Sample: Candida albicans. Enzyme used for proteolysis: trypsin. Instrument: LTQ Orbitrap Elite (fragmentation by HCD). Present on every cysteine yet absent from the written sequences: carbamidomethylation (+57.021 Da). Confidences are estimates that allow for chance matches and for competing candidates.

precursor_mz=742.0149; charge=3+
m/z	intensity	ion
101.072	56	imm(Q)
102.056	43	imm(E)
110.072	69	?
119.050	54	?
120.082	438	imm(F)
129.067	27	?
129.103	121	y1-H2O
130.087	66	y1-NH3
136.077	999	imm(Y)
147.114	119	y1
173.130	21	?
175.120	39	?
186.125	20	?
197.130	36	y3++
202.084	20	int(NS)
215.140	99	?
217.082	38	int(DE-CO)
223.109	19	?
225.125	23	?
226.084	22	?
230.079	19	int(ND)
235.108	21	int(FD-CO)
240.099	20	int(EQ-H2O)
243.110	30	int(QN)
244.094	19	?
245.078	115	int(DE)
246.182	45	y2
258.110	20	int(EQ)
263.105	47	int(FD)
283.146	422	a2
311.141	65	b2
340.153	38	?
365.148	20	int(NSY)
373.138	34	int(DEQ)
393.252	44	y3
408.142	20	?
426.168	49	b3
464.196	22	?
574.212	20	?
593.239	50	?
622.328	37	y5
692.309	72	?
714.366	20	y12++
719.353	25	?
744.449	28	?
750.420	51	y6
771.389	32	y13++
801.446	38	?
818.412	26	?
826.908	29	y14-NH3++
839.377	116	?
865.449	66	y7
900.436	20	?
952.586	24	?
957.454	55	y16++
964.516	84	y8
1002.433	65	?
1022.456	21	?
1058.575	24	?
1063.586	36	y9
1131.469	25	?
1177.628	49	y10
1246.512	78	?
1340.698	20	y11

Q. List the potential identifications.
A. YFDEQNSYNVVDKNDFVK (high, 99%)

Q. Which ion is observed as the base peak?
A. m/z 136.077 is assigned as imm(Y), that is, the immonium ion of tyrosine.

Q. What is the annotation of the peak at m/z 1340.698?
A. The peak at m/z 1340.698 is assigned to y11, which represents the last 11 residues (YNVVDKNDFVK), charge 1+.

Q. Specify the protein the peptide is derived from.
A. Complex 1 LYR protein domain-containing protein (CAALFM_C100700WA, Q5ABD5), residues 98 to 115.